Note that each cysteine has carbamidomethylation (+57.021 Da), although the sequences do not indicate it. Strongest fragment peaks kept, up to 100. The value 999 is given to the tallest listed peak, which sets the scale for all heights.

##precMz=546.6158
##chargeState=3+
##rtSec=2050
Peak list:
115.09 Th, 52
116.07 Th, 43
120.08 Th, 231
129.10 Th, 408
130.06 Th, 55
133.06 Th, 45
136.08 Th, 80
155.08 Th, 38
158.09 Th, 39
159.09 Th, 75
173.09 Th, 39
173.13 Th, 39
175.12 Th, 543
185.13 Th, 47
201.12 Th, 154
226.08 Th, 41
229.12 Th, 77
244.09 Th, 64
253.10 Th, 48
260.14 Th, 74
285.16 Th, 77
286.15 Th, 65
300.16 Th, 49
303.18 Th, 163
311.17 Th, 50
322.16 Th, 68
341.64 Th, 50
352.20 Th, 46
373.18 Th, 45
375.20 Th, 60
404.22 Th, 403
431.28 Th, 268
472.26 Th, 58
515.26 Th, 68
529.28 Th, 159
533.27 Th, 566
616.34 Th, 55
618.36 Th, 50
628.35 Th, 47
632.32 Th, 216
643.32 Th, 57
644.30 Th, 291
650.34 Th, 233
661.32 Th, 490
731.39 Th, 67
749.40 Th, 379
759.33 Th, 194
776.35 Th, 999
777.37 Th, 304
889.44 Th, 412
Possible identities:
1. MKAFATVLDQETQR | highly likely
Elemental formula: C70H116N20O23S; Matched intensity: 74%; Bonds covered: 9 of 13; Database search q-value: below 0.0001; Protein: DUF885 domain-containing protein (CCNA_03148, A0A0H3CAV8); Residues: 169-182; Species: Caulobacter vibrioides; Precursor neutral mass: 1636.826 Da
Annotated peaks: F immonium at 120.08; AT-H2O internal at 155.08; y1-NH3 at 158.09; AT internal at 173.09; TV-CO internal at 173.13; y1 at 175.12; TV internal at 201.12; LD internal at 229.12; DQ internal at 244.09; b2 at 260.14; y2-NH3 at 286.15; y2 at 303.18; y5-H2O++ at 322.16; b7++ at 375.20; y3 at 404.22; y4-H2O at 515.26; y4 at 533.27; b6-H2O at 632.32; y5-H2O at 643.32; y5-NH3 at 644.30; b6 at 650.34; y5 at 661.32; b7-H2O at 731.39; b7 at 749.40; y6-NH3 at 759.33; y6 at 776.35; y7 at 889.44

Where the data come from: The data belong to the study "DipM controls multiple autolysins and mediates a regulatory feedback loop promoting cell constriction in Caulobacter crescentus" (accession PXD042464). The sample derives from Caulobacter vibrioides. Sample details: strain: NA1000 derivative; material: cells; extract: anti-FLAG co-immunoprecipitation after formaldehyde crosslinking. Protease for the digest: trypsin. Fragmentation by HCD; spectra measured on Q Exactive Plus.